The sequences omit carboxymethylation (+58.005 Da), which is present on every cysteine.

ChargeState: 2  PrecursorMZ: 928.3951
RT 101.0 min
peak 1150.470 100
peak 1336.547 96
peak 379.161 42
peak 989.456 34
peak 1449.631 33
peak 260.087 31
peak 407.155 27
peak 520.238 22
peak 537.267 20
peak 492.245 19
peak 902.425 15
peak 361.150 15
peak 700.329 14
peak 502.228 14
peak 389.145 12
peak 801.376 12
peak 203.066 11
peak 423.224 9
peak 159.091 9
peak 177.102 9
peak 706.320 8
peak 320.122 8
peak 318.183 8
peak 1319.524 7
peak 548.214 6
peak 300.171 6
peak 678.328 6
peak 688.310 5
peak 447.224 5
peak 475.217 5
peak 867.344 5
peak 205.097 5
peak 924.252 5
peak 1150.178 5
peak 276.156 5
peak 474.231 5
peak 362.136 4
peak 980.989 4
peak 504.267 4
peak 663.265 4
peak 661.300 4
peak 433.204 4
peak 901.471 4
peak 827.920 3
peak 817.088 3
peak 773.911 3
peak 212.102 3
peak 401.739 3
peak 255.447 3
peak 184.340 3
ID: SDGFLWCSTTYNFEK [99%]
Mods: only the fixed ones | Chemical formula: C84H114N18O28S | Matched intensity: 86% | Bonds covered: 12 of 14 | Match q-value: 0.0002 | Protein match: 72 kDa type IV collagenase (MMP2, P08253) | Residues: 253-267 | Measured neutral mass: 1854.776 Da
Fragment annotation: y(2) +EK (276.156); y(3) +F (423.224); y(4) +N (537.267); y(5) +Y (700.329); y(6) +T (801.376); y(7) +T (902.425); y(8) +S (989.456); y(9) +C (1150.470); y(10) +W (1336.547); y(11) +L (1449.631); b(2) +SD (203.066); b(3) +G (260.087); b(4) +F (407.155); b(5) +L (520.238); b(6) +W (706.320); b(11) (1319.524); b(4)-H2O (389.145); b(5)-H2O (502.228); b(6)-H2O (688.310); a(4) (379.161); a(5) (492.245); a(6) (678.328); internal GF-CO (177.102); internal GF (205.097); internal LW (300.171); internal GFL (318.183); internal DGF (320.122); internal LWCS (548.214); W immonium (159.091)

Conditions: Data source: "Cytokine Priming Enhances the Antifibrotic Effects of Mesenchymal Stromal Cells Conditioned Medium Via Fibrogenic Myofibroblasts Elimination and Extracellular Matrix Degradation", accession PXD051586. organism=Homo sapiens. Cleavage enzyme: trypsin. For these measurements the instrument was Orbitrap Fusion.